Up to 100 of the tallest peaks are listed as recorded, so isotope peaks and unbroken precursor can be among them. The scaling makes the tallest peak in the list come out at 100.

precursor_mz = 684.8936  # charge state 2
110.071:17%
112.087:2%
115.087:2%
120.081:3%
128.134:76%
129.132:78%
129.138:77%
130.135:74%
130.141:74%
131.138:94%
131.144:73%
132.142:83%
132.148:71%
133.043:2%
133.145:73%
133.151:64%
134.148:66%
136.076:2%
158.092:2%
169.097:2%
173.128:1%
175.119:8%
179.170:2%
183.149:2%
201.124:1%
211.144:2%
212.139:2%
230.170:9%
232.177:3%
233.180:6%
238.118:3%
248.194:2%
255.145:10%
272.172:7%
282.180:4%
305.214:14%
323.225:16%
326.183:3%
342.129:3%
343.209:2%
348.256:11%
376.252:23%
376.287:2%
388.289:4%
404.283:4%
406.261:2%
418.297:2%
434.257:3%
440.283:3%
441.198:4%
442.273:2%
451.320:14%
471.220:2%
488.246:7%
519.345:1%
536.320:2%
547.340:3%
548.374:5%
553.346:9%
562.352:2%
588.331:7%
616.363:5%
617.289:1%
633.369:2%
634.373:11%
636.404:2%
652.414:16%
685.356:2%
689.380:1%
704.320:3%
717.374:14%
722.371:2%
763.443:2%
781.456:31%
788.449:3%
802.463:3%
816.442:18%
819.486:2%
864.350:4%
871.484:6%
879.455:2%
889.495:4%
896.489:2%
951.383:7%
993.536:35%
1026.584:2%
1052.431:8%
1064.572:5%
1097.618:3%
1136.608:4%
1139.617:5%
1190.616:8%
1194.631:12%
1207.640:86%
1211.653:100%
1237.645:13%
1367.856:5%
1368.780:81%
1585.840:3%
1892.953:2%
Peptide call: [TMTpro]-APDEVPLAPR (confidence 0.99)
Elemental formula: C55[13C]7H102N14[15N]2O18 | Calculated mass: 1367.7734 Da | Mass error: -0.5 ppm | Observed mass: 1367.773 Da
Fragment ions: 131.138 reporter ion, 132.142 reporter ion, 1368.780 precursor, 129.132 reporter ion, 129.138 reporter ion, 128.134 reporter ion, 130.141 reporter ion, 130.135 reporter ion, 133.145 reporter ion, 131.144 reporter ion, 132.148 reporter ion, 134.148 reporter ion, 133.151 reporter ion, 993.536 y9, 781.456 y7, 376.252 b1, 816.442 b5, 652.414 y6, 717.374 b4, 305.214 whole tag, 348.256 a1, 255.145 y2-NH3, 553.346 y5, 175.119 y1, 588.331 b3, 272.172 y2, 441.198 internal PDEV, 282.180 internal PLA, 1097.618 b8, 788.449 a5, 342.129 internal PDE, 326.183 y3-NH3, 536.320 y5-NH3, 343.209 y3, 1026.584 b7, 763.443 y7-H2O, 112.087 imm. R-NH3, 879.455 y8-NH3, 158.092 y1-NH3, 896.489 y8, 689.380 a4

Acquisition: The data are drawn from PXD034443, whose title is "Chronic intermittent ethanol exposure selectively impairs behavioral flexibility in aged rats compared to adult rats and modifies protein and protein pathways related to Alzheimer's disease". The analysed material came from Rattus norvegicus. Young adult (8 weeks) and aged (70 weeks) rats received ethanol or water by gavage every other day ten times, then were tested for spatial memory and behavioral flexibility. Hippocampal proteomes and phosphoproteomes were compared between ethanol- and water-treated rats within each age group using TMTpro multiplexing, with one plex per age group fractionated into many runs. Enzymatic digestion was performed using trypsin. Instrument used: Q Exactive HF.